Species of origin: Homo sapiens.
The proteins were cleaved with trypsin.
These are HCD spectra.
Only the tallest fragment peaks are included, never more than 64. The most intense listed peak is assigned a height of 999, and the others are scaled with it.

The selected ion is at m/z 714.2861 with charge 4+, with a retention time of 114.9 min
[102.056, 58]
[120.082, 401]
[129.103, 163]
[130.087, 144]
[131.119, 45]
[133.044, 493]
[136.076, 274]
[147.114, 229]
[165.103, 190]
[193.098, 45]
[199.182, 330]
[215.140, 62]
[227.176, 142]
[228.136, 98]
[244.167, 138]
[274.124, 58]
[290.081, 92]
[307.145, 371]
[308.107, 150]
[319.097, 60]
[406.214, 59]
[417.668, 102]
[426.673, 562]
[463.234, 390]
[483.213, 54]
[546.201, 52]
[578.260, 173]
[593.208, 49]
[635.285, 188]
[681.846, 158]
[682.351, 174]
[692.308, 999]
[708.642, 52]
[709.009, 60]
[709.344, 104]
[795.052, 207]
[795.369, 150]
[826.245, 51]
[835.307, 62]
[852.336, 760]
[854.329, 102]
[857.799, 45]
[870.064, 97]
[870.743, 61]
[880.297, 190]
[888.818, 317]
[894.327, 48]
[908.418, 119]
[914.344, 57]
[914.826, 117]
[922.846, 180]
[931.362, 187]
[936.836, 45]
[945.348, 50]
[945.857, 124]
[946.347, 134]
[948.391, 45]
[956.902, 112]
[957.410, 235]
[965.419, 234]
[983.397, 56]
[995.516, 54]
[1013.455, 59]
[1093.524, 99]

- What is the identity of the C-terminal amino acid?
  Residue: lysine (K).

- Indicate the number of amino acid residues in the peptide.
  Its length is 24 residues.

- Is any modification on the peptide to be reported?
  Modified: yes (carbamidomethylation on C2, carbamidomethylation on C4, carbamidomethylation on C9, carbamidomethylation on C17, deamidation on N20 and carbamidomethylation on C23).

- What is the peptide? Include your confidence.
  FC(+57.02)EC(+57.02)DNFNC(+57.02)DRSNGLIC(+57.02)GGN(+0.98)GVC(+57.02)K
Certainty: firm

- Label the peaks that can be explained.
  692.31  y7
852.34  y8
426.67  y8++
133.04  imm(C(cam))
120.08  imm(F)
463.23  y4
307.15  y2
199.18  int. LI-CO
888.82  b14++
965.42  y9
147.11  y1
880.30  b14-NH3++
635.29  y6
578.26  y5
129.10  y1-H2O
308.11  b2
795.37  y15-H2O++
130.09  y1-NH3
227.18  int. LI
290.08  int. C(+57.02)E
835.31  y8-NH3
406.21  y3
102.06  imm(E)
274.12  int. IC(+57.02)
483.21  y9++
826.25  b6
945.35  b15++
936.84  b15-NH3++
948.39  y9-NH3

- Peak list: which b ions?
  b2, b6, b14 and b15.

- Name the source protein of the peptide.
  Integrin beta-1 (ITGB1, P05556), residues 552 to 575.

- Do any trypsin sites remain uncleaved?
  missed=1; after R11.

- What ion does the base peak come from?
  m/z: 692.308 | Ion: y7 | Description: the last 7 residues (GGNGVCK), charge 1+